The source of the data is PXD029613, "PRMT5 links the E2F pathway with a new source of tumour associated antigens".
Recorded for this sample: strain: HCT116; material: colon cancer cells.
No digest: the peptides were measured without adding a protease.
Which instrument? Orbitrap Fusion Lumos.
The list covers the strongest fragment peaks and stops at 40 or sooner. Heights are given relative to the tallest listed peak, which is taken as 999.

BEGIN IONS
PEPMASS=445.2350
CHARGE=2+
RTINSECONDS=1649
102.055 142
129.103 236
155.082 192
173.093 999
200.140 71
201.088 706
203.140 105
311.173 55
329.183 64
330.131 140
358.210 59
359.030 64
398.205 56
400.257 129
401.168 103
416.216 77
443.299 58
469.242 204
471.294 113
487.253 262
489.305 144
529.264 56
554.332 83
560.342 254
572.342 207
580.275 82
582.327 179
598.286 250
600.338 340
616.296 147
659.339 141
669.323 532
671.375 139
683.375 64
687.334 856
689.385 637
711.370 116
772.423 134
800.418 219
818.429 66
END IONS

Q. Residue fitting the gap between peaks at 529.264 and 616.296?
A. A residue mass of 87.032, that of serine (S), matches the observed gap of 87.032.

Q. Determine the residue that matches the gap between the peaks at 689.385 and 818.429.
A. Observed difference: 129.044. Matching residue: glutamate (E). Residue mass: 129.043.

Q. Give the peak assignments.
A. 203.14 is y2 +IA, 489.31 is y5 +KSA, 560.34 is y6 +A, 689.39 is y7 +E, 818.43 is y8 +E, 201.09 is b2 +AE, 330.13 is b3 +E, 401.17 is b4 +A, 529.26 is b5 +K, 616.30 is b6 +S, 687.33 is b7 +A, 800.42 is b8 +I, 471.29 is y5-H2O, 671.38 is y7-H2O, 598.29 is b6-H2O, 669.32 is b7-H2O, 173.09 is a2, 659.34 is a7, 772.42 is a8, 200.14 is internal AK, 311.17 is internal EAK-H2O, 329.18 is internal EAK, 358.21 is internal AKSA, 400.26 is internal KSAI, 416.22 is internal EAKS, 102.06 is immonium E

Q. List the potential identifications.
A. AEEAKSAIA
Conf.: 99%

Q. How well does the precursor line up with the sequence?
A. Expected m/z 445.2349; deviation +0.2 ppm.

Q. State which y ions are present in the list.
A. y2, y5, y6, y7 and y8.

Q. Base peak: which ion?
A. m/z 173.093, ion a2, the first 2 residues (AE), charge 1+, minus CO.

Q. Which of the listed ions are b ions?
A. b2, b3, b4, b5, b6, b7 and b8.